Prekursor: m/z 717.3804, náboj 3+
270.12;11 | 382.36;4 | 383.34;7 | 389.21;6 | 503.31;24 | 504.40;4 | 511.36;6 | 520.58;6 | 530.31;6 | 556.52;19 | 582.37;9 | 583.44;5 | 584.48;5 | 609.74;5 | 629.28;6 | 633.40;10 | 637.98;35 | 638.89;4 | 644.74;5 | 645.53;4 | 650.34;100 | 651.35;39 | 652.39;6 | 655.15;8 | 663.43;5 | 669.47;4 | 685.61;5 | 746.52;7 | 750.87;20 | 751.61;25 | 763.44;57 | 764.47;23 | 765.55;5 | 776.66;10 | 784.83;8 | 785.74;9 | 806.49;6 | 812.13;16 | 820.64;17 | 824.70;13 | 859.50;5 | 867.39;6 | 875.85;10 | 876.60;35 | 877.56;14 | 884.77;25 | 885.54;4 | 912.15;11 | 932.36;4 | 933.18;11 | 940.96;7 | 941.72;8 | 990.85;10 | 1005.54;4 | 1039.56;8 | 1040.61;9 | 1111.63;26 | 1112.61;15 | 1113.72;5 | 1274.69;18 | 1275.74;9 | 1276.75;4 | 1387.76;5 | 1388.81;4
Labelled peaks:
m/z 389.21: y3+
m/z 503.31: y4+
m/z 650.34: y5+
m/z 763.44: y6+
m/z 382.36: y6++
m/z 876.60: y7+
m/z 1039.56: y8+
m/z 784.83: y13++
m/z 820.64: y14++
m/z 884.77: y15++
m/z 940.96: y16++
m/z 990.85: y17++
m/z 270.12: b3+
m/z 383.34: b4+
m/z 511.36: b5+
m/z 582.37: b6+
m/z 669.47: b7+
m/z 1040.61: b10+
m/z 1111.63: b11+
m/z 556.52: b11++
m/z 1274.69: b12+
m/z 637.98: b12++
m/z 1387.76: b13+
m/z 750.87: b14++
m/z 824.70: b15++
m/z 633.40: y5-NH3+
m/z 746.52: y6-NH3+
m/z 859.50: y7-NH3+
m/z 504.40: y4+ isotope
m/z 651.35: y5+ isotope
m/z 764.47: y6+ isotope
m/z 877.56: y7+ isotope
m/z 1112.61: b11+ isotope
m/z 1275.74: b12+ isotope
m/z 1388.81: b13+ isotope
Suggested sequence: AVVIQASQDQAYLLFNNQK (prob. 99%)
Modified residues: none

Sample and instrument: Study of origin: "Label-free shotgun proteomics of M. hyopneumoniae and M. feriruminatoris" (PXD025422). Species in the dataset: Mesomycoplasma hyopneumoniae 232 and Mycoplasma feriruminatoris. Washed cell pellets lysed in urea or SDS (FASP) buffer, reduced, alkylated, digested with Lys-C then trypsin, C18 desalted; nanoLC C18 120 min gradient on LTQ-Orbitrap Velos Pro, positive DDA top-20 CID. Sample conditions: strain: 232; material: cells; medium: Hayflick medium without glucose with 0.5% sodium pyruvate; time: 48 h growth. The digest was prepared with trypsin. Acquisition: CID on LTQ Orbitrap Velos. Fragments were measured at unit resolution, so match them within 0.5 m/z.